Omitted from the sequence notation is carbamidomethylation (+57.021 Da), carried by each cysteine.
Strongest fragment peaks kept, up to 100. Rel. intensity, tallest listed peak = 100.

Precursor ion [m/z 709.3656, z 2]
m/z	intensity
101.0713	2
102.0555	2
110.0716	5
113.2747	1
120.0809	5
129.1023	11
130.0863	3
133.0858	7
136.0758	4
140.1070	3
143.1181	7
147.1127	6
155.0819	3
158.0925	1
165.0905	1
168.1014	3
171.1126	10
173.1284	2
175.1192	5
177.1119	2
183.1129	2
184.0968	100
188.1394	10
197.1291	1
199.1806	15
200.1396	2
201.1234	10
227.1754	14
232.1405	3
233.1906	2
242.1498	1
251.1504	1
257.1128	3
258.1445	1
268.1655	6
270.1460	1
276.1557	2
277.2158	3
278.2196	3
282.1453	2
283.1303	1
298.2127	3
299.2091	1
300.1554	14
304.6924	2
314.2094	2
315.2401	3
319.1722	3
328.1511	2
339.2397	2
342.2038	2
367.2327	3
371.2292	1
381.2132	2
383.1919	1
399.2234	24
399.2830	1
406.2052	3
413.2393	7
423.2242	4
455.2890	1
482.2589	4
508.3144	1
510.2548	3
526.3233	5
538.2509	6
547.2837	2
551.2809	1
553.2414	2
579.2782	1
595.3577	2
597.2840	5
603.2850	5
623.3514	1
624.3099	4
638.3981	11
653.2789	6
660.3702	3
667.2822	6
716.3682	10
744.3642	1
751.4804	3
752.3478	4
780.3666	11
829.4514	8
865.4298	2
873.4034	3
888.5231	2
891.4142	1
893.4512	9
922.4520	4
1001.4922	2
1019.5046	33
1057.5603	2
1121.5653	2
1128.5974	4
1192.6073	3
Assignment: VAK(succ)PGLVDDFEK
Confidence in the match: 0.90
Molecular formula: C64H100N14O22; Calculated mass: 1416.7137 Da; Share of listed intensity explained: 31%; Cleavages seen: 10 of 11; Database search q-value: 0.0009; Protein match: ATP synthase peripheral stalk subunit d, mitochondrial (Atp5pd, Q9DCX2); Peptide ends: one end was not made by the enzyme; Residues whose order the peaks leave open: V1-A2
Explained peaks:
m/z 1019.5046: y9
m/z 399.2234: b3
m/z 129.1023: y1-H2O
m/z 171.1126: b2
m/z 143.1181: a2
m/z 268.1655: internal-PGL
m/z 538.2509: y4
m/z 147.1127: y1
m/z 653.2789: y5
m/z 597.2840: internal-PGLVDD
m/z 120.0809: imm F
m/z 423.2242: y3
m/z 482.2589: internal-PGLVD
m/z 624.3099: y10^2+
m/z 752.3478: y6
m/z 922.4520: y8
m/z 510.2548: y9^2+
m/z 367.2327: internal-PGLV
m/z 130.0863: y1-NH3
m/z 102.0555: imm E
m/z 865.4298: y7
m/z 1001.4922: y9-H2O
m/z 381.2132: b3-H2O
m/z 276.1557: y2
m/z 258.1445: y2-H2O
m/z 383.1919: internal-K(succ)PG
m/z 371.2292: a3

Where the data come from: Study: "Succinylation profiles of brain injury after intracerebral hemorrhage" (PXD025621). The sample was obtained from Mus musculus. Recorded for this sample: strain: C57BL/6; material: brain tissue; treatment: sham (saline injection); time: 3 days after surgery; extract: succinyllysine-enriched peptides. The sample was digested using trypsin. Spectra were acquired by HCD fragmentation; the instrument was Q Exactive HF.